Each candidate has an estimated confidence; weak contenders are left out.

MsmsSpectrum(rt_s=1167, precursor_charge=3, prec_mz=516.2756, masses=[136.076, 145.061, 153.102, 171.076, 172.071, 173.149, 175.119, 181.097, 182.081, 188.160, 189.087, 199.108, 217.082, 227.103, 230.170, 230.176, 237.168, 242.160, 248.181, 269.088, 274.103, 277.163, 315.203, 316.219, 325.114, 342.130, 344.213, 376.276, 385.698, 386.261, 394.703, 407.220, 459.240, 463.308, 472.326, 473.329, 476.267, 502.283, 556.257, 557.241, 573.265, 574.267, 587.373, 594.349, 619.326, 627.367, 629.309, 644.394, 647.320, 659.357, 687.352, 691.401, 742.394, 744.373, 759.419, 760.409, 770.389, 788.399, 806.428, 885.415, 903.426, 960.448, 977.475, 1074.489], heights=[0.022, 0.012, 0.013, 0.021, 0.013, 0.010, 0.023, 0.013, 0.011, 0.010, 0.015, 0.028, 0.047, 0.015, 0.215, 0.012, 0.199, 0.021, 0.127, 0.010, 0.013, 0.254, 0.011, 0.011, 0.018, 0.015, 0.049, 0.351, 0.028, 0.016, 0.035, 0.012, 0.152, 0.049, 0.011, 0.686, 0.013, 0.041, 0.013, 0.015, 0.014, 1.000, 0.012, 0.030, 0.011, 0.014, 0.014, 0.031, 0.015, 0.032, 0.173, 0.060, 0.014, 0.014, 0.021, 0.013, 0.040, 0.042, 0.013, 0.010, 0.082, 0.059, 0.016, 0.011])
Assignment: (+229.16)-NDDITDGNPK(+229.16)
Estimated confidence: confident
Modified residues: a TMT 6/10/11-plex tag on the N-terminus and a TMT 6/10/11-plex tag on K10
Precursor mass error: +0.6 ppm
Explained intensity: 76%
Measured neutral mass: 1545.805 Da
Explained peaks: 172.071 -> internal GN | 189.087 -> internal TD-CO | 217.082 -> internal TD | 230.170 -> tag ion | 237.168 -> y2 2+ | 274.103 -> internal TDG | 316.219 -> a1 | 344.213 -> b1 | 376.276 -> y1 | 459.240 -> b2 | 473.329 -> y2 | 556.257 -> b3-H2O | 557.241 -> b3-NH3 | 574.267 -> b3 | 587.373 -> y3 | 627.367 -> y4-NH3 | 644.394 -> y4 | 659.357 -> a4 | 687.352 -> b4 | 742.394 -> y5-NH3 | 759.419 -> y5 | 760.409 -> a5 | 770.389 -> b5-H2O | 788.399 -> b5 | 885.415 -> b6-H2O | 903.426 -> b6 | 960.448 -> b7 | 1074.489 -> b8

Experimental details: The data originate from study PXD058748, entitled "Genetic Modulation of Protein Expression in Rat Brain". Sample species: Rattus norvegicus. Peptides were produced with trypsin as the protease. Instrument used: Orbitrap Fusion. Fragmentation used: HCD.